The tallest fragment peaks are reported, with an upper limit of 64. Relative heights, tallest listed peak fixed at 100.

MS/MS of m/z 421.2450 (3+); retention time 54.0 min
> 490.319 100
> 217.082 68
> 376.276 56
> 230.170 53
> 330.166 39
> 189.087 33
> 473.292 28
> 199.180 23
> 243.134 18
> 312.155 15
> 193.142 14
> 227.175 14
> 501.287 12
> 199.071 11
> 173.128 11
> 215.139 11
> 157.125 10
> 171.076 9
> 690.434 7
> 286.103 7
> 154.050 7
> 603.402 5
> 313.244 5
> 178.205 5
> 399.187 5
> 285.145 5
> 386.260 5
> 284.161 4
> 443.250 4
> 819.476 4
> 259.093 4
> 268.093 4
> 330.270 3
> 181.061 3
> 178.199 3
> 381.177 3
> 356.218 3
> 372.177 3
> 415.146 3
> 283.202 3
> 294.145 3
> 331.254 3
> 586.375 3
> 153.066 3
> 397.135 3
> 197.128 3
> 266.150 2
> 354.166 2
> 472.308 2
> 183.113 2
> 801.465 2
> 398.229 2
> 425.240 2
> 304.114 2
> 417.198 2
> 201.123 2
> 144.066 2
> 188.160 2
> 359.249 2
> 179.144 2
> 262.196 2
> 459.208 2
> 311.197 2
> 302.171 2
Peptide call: SELLESLNK[TMT6plex]
Match confidence: 99%
Monoisotopic mass: 1260.7128 Da
Explained intensity: 77%
From protein: Pregnancy zone protein (Pzp, Q61838)
Taxon: Mus musculus
Neutral mass: 1260.713 Da
Assignments: 490.319 y2, 217.082 b2, 376.276 y1, 230.170 cleaved tag, 330.166 b3, 189.087 a2, 473.292 y2-NH3, 199.180 internal-LL-CO, 243.134 internal-EL, 312.155 b3-H2O, 227.175 internal-LL, 199.071 b2-H2O, 173.128 internal-SL-CO, 215.139 internal-EL-CO, 690.434 y4, 603.402 y3, 443.250 b4, 819.476 y5, 356.218 internal-ELL, 586.375 y3-NH3, 472.308 y2-H2O, 183.113 internal-SL-H2O, 801.465 y5-H2O, 425.240 b4-H2O, 201.123 internal-SL, 359.249 y1-NH3, 302.171 a3

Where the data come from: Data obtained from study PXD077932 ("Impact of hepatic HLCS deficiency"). Sample organism: Mus musculus. The sample: run type: fraction series; material: liver; genotype: Hlcs floxed; time: 24 h fasted; tmt mix: eGFP-injected control and iCre-injected Hlcs liver knockout; fraction: 17. Digested with trypsin. Mass spectrometer Orbitrap Fusion Lumos, fragmentation HCD.